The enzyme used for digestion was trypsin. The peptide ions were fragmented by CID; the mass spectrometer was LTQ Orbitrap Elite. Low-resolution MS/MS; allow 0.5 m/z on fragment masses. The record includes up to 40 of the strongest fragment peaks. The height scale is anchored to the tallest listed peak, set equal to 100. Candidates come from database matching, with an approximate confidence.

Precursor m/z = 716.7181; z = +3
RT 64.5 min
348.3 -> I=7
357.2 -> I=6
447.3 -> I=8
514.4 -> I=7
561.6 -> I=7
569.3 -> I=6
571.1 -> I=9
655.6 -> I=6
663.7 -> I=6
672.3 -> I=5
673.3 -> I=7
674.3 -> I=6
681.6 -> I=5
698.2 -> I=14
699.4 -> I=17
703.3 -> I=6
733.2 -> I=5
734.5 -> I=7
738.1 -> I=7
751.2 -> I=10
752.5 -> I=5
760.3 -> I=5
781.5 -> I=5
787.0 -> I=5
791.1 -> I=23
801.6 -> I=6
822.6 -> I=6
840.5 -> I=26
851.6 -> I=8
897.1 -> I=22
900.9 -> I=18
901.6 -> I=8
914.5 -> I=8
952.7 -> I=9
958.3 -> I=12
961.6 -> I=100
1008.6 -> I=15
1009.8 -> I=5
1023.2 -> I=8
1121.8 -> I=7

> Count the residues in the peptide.
It contains 19 residues.

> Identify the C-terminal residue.
Residue: lysine (K).

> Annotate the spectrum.
348.3 is y3, 447.3 is y4, 1008.6 is y8, 561.6 is y9++, 801.6 is b8, 914.5 is b9, 514.4 is b10++, 571.1 is b11++, 851.6 is b15++, 900.9 is b16++, 958.3 is b17++

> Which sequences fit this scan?
NKEDSGLGLILWDFLVNSK
Confidence: 0.99

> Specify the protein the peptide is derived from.
PB1 domain-containing protein (MHP7448_0662, Q4A765, Mesomycoplasma hyopneumoniae), residues 794 to 812.